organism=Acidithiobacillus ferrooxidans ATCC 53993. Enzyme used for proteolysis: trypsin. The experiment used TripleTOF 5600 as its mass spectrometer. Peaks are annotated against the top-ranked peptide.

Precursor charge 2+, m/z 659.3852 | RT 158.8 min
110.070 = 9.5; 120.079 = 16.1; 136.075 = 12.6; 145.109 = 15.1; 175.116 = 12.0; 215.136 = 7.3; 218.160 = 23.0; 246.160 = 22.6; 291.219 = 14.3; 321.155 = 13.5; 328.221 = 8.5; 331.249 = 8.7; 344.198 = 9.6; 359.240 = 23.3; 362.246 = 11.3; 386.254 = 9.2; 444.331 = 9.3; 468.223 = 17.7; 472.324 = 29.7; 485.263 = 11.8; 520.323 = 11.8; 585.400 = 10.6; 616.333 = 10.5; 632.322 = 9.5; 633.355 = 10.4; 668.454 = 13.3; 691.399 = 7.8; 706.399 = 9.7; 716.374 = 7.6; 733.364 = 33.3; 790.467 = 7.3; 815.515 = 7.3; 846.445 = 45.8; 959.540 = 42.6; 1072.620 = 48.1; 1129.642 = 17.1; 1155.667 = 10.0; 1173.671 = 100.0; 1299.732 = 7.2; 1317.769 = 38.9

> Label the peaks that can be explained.
175.116: y1, 632.322: y4, 733.364: y5, 846.445: y6, 959.540: y7, 1072.620: y8, 246.160: b1, 359.240: b2, 472.324: b3, 585.400: b4, 321.155: y2-NH3, 468.223: y3-NH3, 668.454: b5-H2O, 815.515: b6-H2O, 218.160: a1, 331.249: a2, 444.331: a3, 1317.769: p, 215.136: int. LT, 328.221: int. LLT, 120.079: immonium F, 136.075: immonium Y, 145.109: intact tag

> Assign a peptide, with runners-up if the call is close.
(itraq4)-TLLLTFFYR
Match confidence: 0.99

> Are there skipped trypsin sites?
Zero missed sites.

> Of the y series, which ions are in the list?
y1, y4, y5, y6, y7 and y8.